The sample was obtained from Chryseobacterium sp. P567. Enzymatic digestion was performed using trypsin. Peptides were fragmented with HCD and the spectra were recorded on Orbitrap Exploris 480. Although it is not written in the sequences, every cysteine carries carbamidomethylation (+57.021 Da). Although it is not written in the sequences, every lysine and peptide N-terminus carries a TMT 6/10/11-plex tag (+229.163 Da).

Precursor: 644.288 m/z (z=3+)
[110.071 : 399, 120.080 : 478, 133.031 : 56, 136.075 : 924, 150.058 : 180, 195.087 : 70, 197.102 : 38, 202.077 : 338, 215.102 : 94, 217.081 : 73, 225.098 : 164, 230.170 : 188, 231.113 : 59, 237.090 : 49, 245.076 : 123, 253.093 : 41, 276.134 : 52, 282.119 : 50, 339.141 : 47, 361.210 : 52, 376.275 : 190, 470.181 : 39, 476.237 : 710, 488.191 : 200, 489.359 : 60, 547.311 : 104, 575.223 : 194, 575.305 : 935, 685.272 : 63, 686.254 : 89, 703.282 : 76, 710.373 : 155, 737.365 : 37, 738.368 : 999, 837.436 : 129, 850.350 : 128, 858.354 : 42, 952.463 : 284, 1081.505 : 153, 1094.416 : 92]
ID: MDVYVDEFQSHGGSM
Match confidence: 99%
Modified residues: only the fixed ones
Share of listed intensity explained: 90%
Backbone bonds with an ion: 12 of 14
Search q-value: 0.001
Peptide ends: one end was not made by the enzyme
Residues whose order the peaks leave open: H11-G13
Fragment matches:
* 110.071 = imm. H
* 120.080 = imm. F
* 136.075 = imm. Y
* 150.058 = y1
* 195.087 = HG internal
* 197.102 = SH-CO internal
* 215.102 = DV internal
* 217.081 = DE-CO internal
* 225.098 = SH internal
* 230.170 = tag ion
* 237.090 = y2
* 245.076 = DE internal
* 276.134 = FQ internal
* 282.119 = SHG internal
* 339.141 = SHGG internal
* 361.210 = b1
* 470.181 = y5-H2O
* 476.237 = b2
* 488.191 = y5
* 547.311 = a3
* 575.223 = y6
* 575.305 = b3
* 685.272 = y7-H2O
* 686.254 = y7-NH3
* 703.282 = y7
* 710.373 = a4
* 738.368 = b4
* 837.436 = b5
* 850.350 = y8
* 952.463 = b6
* 1081.505 = b7
* 1094.416 = y10